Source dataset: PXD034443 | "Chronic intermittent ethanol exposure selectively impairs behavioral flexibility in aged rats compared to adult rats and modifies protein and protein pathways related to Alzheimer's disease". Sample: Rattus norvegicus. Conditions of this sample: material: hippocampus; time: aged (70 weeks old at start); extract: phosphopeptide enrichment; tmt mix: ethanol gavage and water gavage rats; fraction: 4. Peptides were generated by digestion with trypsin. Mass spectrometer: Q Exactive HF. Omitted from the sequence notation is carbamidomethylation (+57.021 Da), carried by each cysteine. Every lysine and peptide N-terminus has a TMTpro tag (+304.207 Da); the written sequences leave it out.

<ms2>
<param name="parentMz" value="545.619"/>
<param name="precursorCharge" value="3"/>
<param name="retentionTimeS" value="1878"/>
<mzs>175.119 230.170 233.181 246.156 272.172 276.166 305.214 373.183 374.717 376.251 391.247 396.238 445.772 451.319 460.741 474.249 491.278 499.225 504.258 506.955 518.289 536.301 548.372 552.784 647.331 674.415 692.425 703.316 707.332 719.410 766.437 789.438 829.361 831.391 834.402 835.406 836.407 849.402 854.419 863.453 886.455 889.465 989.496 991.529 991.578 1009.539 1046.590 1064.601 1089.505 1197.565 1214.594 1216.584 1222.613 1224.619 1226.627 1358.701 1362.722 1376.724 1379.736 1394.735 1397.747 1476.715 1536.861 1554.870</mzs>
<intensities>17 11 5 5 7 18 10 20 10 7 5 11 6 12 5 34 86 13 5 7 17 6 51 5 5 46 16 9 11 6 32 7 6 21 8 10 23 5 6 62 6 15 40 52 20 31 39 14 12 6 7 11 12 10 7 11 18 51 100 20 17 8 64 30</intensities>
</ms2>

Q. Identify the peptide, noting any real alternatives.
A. ADTRDGS(ph)PK (near certain)

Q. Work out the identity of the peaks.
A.
  305.214 tag ion
  373.183 int(DTR)
  374.717 b4++
  376.251 b1
  451.319 y1
  460.741 b6++
  491.278 b2
  548.372 y2
  674.415 y4-H3PO4
  789.438 y5-H3PO4
  863.453 b5
  989.496 b7-H3PO4
  1046.590 y7-H3PO4

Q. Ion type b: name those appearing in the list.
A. b1, b2, b4, b5 and b6.

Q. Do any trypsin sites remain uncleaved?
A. 1 found, after R4.

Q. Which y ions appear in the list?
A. y1 and y2.

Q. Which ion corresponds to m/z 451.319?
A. m/z 451.319 is due to y1, that is, the last residue (K), charge 1+.